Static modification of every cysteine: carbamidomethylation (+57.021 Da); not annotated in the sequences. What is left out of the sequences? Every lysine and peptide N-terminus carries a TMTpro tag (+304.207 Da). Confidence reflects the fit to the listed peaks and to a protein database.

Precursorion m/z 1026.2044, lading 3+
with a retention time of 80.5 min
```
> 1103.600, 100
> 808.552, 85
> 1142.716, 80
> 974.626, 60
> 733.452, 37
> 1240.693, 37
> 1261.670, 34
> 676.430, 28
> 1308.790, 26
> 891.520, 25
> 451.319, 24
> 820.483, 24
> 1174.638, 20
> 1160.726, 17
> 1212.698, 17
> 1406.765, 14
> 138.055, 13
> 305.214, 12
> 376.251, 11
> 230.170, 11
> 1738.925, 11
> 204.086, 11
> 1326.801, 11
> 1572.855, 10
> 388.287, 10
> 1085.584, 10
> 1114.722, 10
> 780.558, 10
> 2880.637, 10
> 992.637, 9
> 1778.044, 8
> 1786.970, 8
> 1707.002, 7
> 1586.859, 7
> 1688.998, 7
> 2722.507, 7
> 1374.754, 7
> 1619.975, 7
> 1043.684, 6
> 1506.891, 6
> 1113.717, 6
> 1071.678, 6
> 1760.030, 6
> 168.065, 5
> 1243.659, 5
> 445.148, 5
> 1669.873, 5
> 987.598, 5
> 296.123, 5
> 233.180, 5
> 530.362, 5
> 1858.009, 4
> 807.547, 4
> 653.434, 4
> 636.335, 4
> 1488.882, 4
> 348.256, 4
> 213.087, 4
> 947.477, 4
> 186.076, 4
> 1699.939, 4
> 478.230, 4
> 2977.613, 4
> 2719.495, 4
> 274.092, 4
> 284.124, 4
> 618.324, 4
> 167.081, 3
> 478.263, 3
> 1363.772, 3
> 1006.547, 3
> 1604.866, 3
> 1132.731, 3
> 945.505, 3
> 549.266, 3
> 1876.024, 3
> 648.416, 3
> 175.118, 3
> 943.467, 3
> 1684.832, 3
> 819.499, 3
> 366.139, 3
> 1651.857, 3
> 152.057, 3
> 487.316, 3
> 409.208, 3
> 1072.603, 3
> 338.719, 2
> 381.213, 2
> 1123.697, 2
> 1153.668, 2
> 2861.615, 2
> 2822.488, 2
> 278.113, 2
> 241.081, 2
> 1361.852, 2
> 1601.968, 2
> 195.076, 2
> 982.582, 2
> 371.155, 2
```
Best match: AKPS[+79.9663]PAPS[+79.9663]PTISAPDASGPQK (98%)
Theoretical neutral mass: 3075.5865 Da
Backbone bonds with an ion: 15 of 20
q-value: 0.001
Neutral mass: 3075.591 Da
Marked peaks: 451.319 (y_1+), 676.430 (y_3+), 338.719 (y_3++), 733.452 (y_4+), 820.483 (y_5+), 891.520 (y_6+), 1006.547 (y_7+), 1103.600 (y_8+), 1174.638 (y_9+), 1261.670 (y_10+), 1374.754 (y_11+), 1572.855 (y_13+), 376.251 (b_1+), 808.552 (b_2+), 1072.603 (b_4+), 1240.693 (b_6+), 1085.584 (y_8-H2O+), 1243.659 (y_10-H2O+), 1738.925 (y_15-H3PO4+), 974.626 (b_4-H3PO4+), 1071.678 (b_5-H3PO4+), 1142.716 (b_6-H3PO4+), 1406.765 (b_8-H3PO4+), 1604.866 (b_10-H3PO4+), 1684.832 (b_10-H2O+), 943.467 (b_12-NH3++), 1876.024 (b_13-H3PO4+), 348.256 (a_1+), 780.558 (a_2+), 1212.698 (a_6+), 213.087 (internal-PD), 284.124 (internal-APD), 371.155 (internal-SAPD), 530.362 (internal-KP), 305.214 (whole tag)

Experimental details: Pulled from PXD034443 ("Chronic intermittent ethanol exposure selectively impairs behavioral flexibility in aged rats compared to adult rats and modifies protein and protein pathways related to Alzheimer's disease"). The sample material stems from Rattus norvegicus. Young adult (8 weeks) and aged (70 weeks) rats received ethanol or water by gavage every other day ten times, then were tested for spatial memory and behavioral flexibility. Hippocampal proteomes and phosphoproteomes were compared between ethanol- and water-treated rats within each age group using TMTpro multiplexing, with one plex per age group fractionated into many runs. Sample conditions: material: hippocampus; time: aged (70 weeks old at start); extract: phosphopeptide enrichment; tmt mix: ethanol gavage and water gavage rats; fraction: 11. Digested with trypsin. Mass spectrometer used: Q Exactive HF.